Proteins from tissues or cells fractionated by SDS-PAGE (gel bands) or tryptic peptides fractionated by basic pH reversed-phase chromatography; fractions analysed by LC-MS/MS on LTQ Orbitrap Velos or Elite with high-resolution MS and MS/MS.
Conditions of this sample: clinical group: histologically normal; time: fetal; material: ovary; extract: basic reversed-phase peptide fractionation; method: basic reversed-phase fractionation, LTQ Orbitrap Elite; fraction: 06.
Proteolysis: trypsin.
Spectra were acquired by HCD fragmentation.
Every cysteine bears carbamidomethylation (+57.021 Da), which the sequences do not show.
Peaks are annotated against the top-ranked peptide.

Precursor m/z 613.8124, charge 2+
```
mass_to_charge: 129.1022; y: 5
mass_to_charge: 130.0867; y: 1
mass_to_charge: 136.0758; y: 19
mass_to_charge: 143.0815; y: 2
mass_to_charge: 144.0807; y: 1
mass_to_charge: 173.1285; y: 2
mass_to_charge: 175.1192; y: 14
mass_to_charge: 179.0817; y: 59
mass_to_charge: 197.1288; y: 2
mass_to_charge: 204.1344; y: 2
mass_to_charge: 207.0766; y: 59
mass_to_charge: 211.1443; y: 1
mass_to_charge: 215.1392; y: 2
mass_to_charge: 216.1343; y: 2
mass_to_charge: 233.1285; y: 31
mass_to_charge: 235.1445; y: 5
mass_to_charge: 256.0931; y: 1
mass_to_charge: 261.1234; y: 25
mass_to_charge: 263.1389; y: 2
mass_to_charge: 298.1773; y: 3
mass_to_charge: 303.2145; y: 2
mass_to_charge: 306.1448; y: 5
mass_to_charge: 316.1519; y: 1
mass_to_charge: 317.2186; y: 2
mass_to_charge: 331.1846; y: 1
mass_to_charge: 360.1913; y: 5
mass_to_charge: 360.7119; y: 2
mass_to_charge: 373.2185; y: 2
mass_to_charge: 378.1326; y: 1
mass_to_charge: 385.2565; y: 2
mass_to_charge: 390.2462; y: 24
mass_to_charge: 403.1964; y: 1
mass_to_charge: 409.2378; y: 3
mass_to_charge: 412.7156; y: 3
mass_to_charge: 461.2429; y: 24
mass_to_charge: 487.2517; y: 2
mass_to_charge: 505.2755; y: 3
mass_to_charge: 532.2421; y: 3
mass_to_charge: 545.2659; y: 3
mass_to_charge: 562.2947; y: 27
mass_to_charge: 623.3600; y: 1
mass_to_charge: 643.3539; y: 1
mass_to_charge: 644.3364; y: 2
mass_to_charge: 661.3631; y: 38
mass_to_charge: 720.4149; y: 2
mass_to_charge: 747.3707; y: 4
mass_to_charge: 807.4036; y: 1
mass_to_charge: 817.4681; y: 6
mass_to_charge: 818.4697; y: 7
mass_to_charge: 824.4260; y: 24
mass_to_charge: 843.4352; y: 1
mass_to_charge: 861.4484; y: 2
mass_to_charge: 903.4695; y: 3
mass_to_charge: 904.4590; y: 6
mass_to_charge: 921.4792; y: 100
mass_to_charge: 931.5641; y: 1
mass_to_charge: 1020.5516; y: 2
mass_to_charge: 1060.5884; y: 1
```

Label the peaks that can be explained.
y1+ 175.1192; y2+ 303.2145; y3+ 390.2462; y4+ 505.2755; y5+ 562.2947; y6+ 661.3631; y6++ 331.1846; y7+ 824.4260; y7++ 412.7156; y8+ 921.4792; y8++ 461.2429; y9+ 1020.5516; b1+ 207.0766; b2+ 306.1448; b3+ 403.1964; y3-NH3+ 373.2185; y5-NH3+ 545.2659; y6-H2O+ 643.3539; y6-NH3+ 644.3364; y7-NH3+ 807.4036; y8-H2O+ 903.4695; y8-NH3+ 904.4590; a1+ 179.0817; VP internal 197.1288; SK internal 216.1343; PY-CO internal 233.1285; YV-CO internal 235.1445; PY internal 261.1234; YV internal 263.1389; VPY internal 360.1913; PYVGD internal 532.2421; imm(Y) 136.0758

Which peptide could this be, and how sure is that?
[+43.0058]-YVPYVGDSKR, probability 0.99

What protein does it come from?
Inositol-3-phosphate synthase 1 (ISYNA1, Q9NPH2), residues 385 to 394.